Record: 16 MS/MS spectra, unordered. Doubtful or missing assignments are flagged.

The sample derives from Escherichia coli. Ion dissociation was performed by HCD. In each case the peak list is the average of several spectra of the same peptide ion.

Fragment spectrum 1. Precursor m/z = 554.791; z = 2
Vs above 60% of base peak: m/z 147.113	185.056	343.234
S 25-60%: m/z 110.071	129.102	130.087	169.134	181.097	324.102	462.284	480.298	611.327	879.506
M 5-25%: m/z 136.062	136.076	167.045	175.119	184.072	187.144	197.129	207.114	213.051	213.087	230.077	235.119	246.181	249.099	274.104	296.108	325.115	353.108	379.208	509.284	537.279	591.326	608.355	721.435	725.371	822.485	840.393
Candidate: NN[+0.9840]GTLQHPVK
Chance of being right: 90%
Alternatives: N[+0.9840]NGTLQHPVK [5%]
Same sequence; the site is what is uncertain.
Modified residues: deamidation on N2; Theoretical neutral mass: 1107.5673 Da; Bonds covered: 8 of 9; Residues the ladder does not order: N1-N2
Peak assignments, assuming the first: immonium H = 110.071 | y1-H2O = 129.102 | y1-NH3 = 130.087 | y1 = 147.113 | PV-CO internal = 169.134 | PV internal = 197.129 | b2-NH3 = 213.051 | b2 = 230.077 | HP internal = 235.119 | y2 = 246.181 | N[+0.9840]GT internal = 274.104 | y3 = 343.234 | LQH internal = 379.208 | y4-H2O = 462.284 | y4 = 480.298 | y5-NH3 = 591.326 | y5 = 608.355 | y6 = 721.435 | y7 = 822.485 | y8 = 879.506

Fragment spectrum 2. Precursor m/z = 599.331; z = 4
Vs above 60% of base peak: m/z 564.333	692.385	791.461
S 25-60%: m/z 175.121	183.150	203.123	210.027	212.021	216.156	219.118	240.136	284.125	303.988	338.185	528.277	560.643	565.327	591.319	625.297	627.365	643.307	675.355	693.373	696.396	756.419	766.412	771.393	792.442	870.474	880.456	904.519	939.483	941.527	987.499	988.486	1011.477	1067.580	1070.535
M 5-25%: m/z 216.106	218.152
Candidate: MPLLKNPLEQYYLVQGGFKR
Chance of being right: 90%
Modified residues: none; Theoretical neutral mass: 2393.2930 Da; Bonds covered: 6 of 19; Residues the ladder does not order: M1-Y11, G16-K19
Peak assignments: y1 = 175.121 | y6-NH3++ = 338.185 | y5 = 564.333 | y5 13C = 565.327 | y6-NH3 = 675.355 | y6 = 692.385 | y7 = 791.461 | y13-NH3++ = 792.442 | y8 = 904.519 | y9 = 1067.580

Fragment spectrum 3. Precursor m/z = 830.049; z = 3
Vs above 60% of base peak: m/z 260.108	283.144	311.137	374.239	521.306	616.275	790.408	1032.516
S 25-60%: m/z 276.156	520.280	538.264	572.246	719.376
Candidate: MQENISVTDSYSTGNAAQAMLEK
Chance of being right: 90%
Modified residues: none; Theoretical neutral mass: 2487.1258 Da; Bonds covered: 7 of 22; Residues the ladder does not order: M1-Q2, E3-I5, S6-T13, G14-A16, Q18-A19, M20-L21, E22-K23
Peak assignments: b2 = 260.108 | y2 = 276.156 | y4 = 520.280 | b5 = 616.275 | y6 = 719.376 | y7 = 790.408 | y10 = 1032.516

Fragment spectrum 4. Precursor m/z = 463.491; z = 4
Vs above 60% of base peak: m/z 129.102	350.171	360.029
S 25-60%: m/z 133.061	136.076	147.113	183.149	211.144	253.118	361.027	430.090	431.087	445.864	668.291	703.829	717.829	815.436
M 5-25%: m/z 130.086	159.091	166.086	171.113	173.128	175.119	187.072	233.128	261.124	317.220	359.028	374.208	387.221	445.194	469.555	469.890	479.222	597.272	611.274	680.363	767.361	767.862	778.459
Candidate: NNAGGHANHSLFWKGLK
Chance of being right: 90%
Modified residues: none; Theoretical neutral mass: 1849.9336 Da; Bonds covered: 4 of 16; Residues the ladder does not order: N1-L11, F12-W13, G15-L16
Peak assignments: y1-H2O = 129.102 | y1-NH3 = 130.086 | y1 = 147.113 | immonium W = 159.091 | y3 = 317.220 | b13+++ = 469.555 | b13+++ 13C = 469.890 | b13++ = 703.829 | b14++ = 767.862 | y6 = 778.459

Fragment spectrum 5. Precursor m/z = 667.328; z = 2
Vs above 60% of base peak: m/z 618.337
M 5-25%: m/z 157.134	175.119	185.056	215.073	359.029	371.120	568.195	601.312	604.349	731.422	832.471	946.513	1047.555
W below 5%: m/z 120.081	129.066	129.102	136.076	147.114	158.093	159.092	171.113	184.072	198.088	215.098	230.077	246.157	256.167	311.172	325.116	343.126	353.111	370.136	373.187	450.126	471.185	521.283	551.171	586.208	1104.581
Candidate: NN[+0.9840]GTNTIPFQAR
Chance of being right: 90%
Alternatives: N[+0.9840]NGTNTIPFQAR [5%]
Same sequence; the site is what is uncertain.
Modified residues: deamidation on N2; Theoretical neutral mass: 1332.6422 Da; Bonds covered: 9 of 11; Residues the ladder does not order: N1-N2, F9-Q10
Peak assignments, assuming the first: immonium F = 120.081 | y1-NH3 = 158.093 | y1 = 175.119 | b2 = 230.077 | y2 = 246.157 | b4-H2O = 370.136 | b4-NH3 = 371.120 | PFQ internal = 373.187 | y4 = 521.283 | b6-NH3 = 586.208 | y5-NH3 = 601.312 | y5 = 618.337 | y6 = 731.422 | y7 = 832.471 | y8 = 946.513 | y9 = 1047.555 | y10 = 1104.581

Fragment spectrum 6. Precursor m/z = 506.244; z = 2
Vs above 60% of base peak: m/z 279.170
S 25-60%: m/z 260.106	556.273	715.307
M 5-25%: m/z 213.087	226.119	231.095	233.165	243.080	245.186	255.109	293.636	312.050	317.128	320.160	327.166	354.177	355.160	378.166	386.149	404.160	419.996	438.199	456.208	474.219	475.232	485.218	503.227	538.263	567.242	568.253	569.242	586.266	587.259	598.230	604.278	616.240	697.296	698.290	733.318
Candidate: MQGSVTEFL
Chance of being right: 99%
Modified residues: none; Theoretical neutral mass: 1010.4743 Da; Bonds covered: 6 of 8; Residues the ladder does not order: M1-Q2, F8-L9
Peak assignments: TE-H2O internal = 213.087 | TE internal = 231.095 | b2-NH3 = 243.080 | b2 = 260.106 | y2 = 279.170 | b3 = 317.128 | TEF internal = 378.166 | b4-H2O = 386.149 | b4 = 404.160 | a5 = 475.232 | b5-H2O = 485.218 | b5 = 503.227 | b6-H2O = 586.266 | b6-H2O 13C = 587.259 | b6 = 604.278 | b7-H2O = 715.307 | b7 = 733.318

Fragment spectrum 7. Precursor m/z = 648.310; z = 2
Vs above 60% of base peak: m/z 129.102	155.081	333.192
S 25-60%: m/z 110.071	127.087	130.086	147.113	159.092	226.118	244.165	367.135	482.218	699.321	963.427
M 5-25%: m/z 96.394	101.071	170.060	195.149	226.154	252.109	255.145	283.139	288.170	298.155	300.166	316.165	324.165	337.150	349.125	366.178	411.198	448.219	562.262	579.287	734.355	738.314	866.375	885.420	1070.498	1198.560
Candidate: PGAGQSVHNDWK
Chance of being right: 99%
Modified residues: none; Theoretical neutral mass: 1294.6054 Da; Bonds covered: 10 of 11; Residues the ladder does not order: S6-V7
Peak assignments: immonium Q = 101.071 | immonium H = 110.071 | a2 = 127.087 | y1-H2O = 129.102 | y1-NH3 = 130.086 | y1 = 147.113 | b2 = 155.081 | immonium W = 159.092 | b3 = 226.118 | HN internal = 252.109 | a4 = 255.145 | b4 = 283.139 | y2-NH3 = 316.165 | SVH internal = 324.165 | y2 = 333.192 | HND internal = 367.135 | b5 = 411.198 | y3 = 448.219 | b10++ = 482.218 | y4 = 562.262 | b7-H2O = 579.287 | y5 = 699.321 | b8 = 734.355 | y7 = 885.420 | b10 = 963.427 | y9 = 1070.498 | y11 = 1198.560

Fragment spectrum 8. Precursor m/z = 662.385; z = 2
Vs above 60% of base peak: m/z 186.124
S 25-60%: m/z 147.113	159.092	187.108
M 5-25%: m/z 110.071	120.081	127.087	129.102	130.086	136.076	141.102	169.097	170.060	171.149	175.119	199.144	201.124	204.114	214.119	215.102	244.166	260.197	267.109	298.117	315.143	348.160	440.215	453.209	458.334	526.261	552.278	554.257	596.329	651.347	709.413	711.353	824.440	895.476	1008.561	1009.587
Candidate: NVTSVEHVVVLK
Chance of being right: 90%
Modified residues: none; Theoretical neutral mass: 1322.7558 Da; Bonds covered: 4 of 11; Residues the ladder does not order: N1-V2, T3-V8
Peak assignments: immonium H = 110.071 | y1-H2O = 129.102 | y1-NH3 = 130.086 | y1 = 147.113 | a2 = 186.124 | b2 = 214.119 | y2 = 260.197 | SVEH internal = 453.209 | y4 = 458.334

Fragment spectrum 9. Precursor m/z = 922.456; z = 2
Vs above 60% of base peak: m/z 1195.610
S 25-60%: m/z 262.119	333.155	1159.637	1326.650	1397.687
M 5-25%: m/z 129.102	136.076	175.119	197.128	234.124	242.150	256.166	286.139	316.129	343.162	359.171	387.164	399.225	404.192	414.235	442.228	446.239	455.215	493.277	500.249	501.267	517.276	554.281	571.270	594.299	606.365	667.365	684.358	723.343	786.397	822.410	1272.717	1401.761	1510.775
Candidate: N[+0.9840]FALAMPYLVEQGFSR
Chance of being right: 99%
Modified residues: deamidation on N1; Theoretical neutral mass: 1842.8975 Da; Bonds covered: 8 of 15; Residues the ladder does not order: N1-A3, P7-L9, Q12-S15
Peak assignments: immonium Y = 136.076 | y1 = 175.119 | ALA internal = 256.166 | b3-H2O = 316.129 | QGF internal = 333.155 | b5-H2O = 500.249 | y5 = 594.299 | y6 = 723.343 | y7 = 822.410 | y10 = 1195.610 | y11 = 1326.650 | y12 = 1397.687 | y13 = 1510.775

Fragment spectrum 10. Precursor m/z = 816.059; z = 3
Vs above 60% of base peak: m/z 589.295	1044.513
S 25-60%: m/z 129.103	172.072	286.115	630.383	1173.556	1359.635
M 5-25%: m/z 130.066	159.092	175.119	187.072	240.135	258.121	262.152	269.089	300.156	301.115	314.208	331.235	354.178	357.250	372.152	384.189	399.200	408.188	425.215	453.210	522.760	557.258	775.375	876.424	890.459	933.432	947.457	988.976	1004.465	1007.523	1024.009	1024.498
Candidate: NGNLATASTEKWEPATWPTESR
Chance of being right: 99%
Modified residues: none; Theoretical neutral mass: 2445.1561 Da; Bonds covered: 13 of 21; Residues the ladder does not order: N1-G2, T6-K11, P18-E20
Peak assignments: immonium W = 159.092 | b2 = 172.072 | y1 = 175.119 | a3 = 258.121 | y2 = 262.152 | b3-NH3 = 269.089 | b3 = 286.115 | b4 = 399.200 | b5-NH3 = 453.210 | y9++ = 522.760 | y5 = 589.295 | y6 = 775.375 | y7 = 876.424 | y8 = 947.457 | y17++ = 988.976 | y18++ = 1024.498 | y9 = 1044.513 | y10 = 1173.556 | y11 = 1359.635

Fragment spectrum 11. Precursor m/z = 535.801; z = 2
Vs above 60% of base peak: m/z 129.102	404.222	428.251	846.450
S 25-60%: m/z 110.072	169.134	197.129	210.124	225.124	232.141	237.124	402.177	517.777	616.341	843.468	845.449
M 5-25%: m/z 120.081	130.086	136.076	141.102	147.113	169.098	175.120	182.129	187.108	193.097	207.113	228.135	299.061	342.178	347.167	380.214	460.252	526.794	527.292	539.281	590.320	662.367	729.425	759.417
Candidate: NINIGVGIDR
Chance of being right: 99%
Modified residues: none; Theoretical neutral mass: 1069.5880 Da; Bonds covered: 5 of 9; Residues the ladder does not order: N1-I2, G5-V6, G7-D9
Peak assignments: y1 = 175.120 | b2-H2O = 210.124 | b2 = 228.135 | b3 = 342.178 | y4 = 460.252 | prec-H2O++ = 526.794 | prec-NH3++ = 527.292 | y6 = 616.341 | y7 = 729.425 | y8 = 843.468

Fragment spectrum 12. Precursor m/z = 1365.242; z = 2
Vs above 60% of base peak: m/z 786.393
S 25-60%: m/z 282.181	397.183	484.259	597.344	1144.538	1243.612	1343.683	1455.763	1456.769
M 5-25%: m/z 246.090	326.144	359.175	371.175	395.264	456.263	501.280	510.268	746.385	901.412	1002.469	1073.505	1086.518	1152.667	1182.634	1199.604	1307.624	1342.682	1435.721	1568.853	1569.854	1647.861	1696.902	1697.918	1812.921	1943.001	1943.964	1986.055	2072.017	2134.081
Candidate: PALLTGN[+0.9840]TIVIKPSEFTPN[+0.9840]NAIAFAK
Chance of being right: 20%
Alternatives: PALLTGN[+0.9840]TIVIKPSEFTPNN[+0.9840]AIAFAK [20%]; PALLTGNTIVIKPSEFTPN[+0.9840]N[+0.9840]AIAFAK [15%]; something else [45%]
Same sequence; the site is what is uncertain.
Peak assignments, assuming the first: b3 = 282.181 | b4 = 395.264 | y18-H2O = 1943.001

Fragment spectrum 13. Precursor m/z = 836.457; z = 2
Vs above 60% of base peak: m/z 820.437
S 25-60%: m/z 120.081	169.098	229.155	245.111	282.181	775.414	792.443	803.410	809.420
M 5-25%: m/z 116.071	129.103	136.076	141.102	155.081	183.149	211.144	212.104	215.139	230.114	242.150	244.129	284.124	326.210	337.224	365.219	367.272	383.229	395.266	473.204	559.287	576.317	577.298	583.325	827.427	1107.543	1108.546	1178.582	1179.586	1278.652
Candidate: PALLVAGAANAAEVYNK
Chance of being right: 90%
Modified residues: none; Theoretical neutral mass: 1670.8992 Da; Bonds covered: 5 of 16; Residues the ladder does not order: P1-A2, G7-K17
Peak assignments: y1-H2O = 129.103 | immonium Y = 136.076 | a2 = 141.102 | b2 = 169.098 | y2-NH3 = 244.129 | b3 = 282.181 | a4 = 367.272 | b4 = 395.266 | y11 = 1107.543 | y12 = 1178.582

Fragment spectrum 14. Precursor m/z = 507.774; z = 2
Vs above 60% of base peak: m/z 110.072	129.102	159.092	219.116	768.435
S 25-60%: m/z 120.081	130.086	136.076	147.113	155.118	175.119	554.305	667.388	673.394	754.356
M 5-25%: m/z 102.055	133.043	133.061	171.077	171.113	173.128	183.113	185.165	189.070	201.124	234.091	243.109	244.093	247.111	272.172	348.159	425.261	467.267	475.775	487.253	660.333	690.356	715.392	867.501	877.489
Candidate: M[+15.9949]VTLEHLR
Chance of being right: 99%
Modified residues: oxidation on M1; Theoretical neutral mass: 1013.5328 Da; Bonds covered: 6 of 7; Residues the ladder does not order: H6-L7
Peak assignments: immonium E = 102.055 | immonium H = 110.072 | y1 = 175.119 | b2-CH4SO = 183.113 | a2 = 219.116 | b2 = 247.111 | b3 = 348.159 | y3 = 425.261 | prec-CH4SO++ = 475.775 | y4 = 554.305 | y5 = 667.388 | y6 = 768.435 | y7 = 867.501

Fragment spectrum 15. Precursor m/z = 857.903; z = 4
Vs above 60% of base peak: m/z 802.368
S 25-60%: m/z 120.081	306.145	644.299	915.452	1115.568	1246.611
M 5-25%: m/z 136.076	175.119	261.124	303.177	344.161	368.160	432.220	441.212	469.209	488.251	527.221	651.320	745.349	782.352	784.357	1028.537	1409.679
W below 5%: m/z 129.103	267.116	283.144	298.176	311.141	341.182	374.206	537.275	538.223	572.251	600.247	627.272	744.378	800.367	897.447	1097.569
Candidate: NGN[+0.9840]GVEIIDISPMGC[+57.0215]RTGFYMSLIGTPDEQR
Chance of being right: 55%
Alternatives: N[+0.9840]GNGVEIIDISPMGC[+57.0215]RTGFYMSLIGTPDEQR [35%]
Same sequence; the site is what is uncertain.
Peak assignments, assuming the first: immonium F = 120.081 | immonium Y = 136.076 | y1 = 175.119 | FY-CO internal = 283.144 | ISP internal = 298.176 | y2 = 303.177 | TGF internal = 306.145 | FY internal = 311.141 | GFY internal = 368.160 | y3 = 432.220 | TGFY internal = 469.209 | y5-NH3 = 627.272 | y5 = 644.299 | y6 = 745.349 | y7-H2O = 784.357 | y7 = 802.368 | y8-H2O = 897.447 | y8 = 915.452 | y9 = 1028.537 | y10-H2O = 1097.569 | y10 = 1115.568 | y11 = 1246.611 | y12 = 1409.679

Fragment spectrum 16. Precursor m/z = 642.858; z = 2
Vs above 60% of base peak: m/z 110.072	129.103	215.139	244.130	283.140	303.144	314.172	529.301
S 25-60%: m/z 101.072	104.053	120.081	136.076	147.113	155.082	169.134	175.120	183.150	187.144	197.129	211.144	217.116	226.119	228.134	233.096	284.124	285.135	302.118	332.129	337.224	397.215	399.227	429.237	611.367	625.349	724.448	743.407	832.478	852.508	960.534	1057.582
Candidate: MTSLQLSIVHR
Chance of being right: 99%
Modified residues: none; Theoretical neutral mass: 1283.7020 Da; Bonds covered: 5 of 10; Residues the ladder does not order: M1-T2, S3-L4, S7-H10
Peak assignments: immonium Q = 101.072 | immonium M = 104.053 | immonium H = 110.072 | y1 = 175.120 | b2 = 233.096 | b3-H2O = 302.118 | y5 = 611.367 | y6 = 724.448 | y7 = 852.508